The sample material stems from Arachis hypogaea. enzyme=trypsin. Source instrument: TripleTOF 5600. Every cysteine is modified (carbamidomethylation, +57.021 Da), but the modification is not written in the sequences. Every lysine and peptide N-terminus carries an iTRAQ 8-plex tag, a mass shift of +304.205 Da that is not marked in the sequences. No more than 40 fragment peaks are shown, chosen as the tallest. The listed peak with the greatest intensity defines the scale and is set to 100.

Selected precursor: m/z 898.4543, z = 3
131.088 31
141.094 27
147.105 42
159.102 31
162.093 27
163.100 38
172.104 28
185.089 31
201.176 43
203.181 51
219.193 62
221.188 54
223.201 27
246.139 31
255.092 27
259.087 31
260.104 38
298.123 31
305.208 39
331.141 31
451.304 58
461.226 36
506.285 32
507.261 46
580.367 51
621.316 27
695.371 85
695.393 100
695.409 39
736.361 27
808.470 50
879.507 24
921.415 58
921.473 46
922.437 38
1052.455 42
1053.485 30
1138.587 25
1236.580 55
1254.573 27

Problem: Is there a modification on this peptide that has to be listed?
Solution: Yep: deamidation on N17.

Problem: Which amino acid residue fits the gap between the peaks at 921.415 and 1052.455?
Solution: The match is methionine (M): gap 131.040, residue mass 131.040.

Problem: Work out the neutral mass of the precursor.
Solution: (m/z − 1.00728) × 3 = 2692.341 Da.

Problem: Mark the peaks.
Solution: 580.37 [y2 +EK], 695.39 [y3 +N(+0.98)], 808.47 [y4 +I], 879.51 [y5 +A], 1138.59 [y7 +MQ], 621.32 [b3 +SDN], 921.42 [b6 +DGQ], 1052.46 [b7 +M], 1254.57 [b9 +TT], 331.14 [internal MQA]

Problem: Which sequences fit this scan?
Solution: SDNDGQMTTVTTMQAIN(+0.98)EK
Probability: 0.99

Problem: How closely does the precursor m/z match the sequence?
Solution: The calculated m/z is 898.4454, so the error is +9.9 ppm.

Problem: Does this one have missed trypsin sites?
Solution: None.

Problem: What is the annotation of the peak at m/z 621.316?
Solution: What appears at m/z 621.316 is b3, namely the first 3 residues (SDN), charge 1+.

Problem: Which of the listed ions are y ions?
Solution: y2, y3, y4, y5 and y7.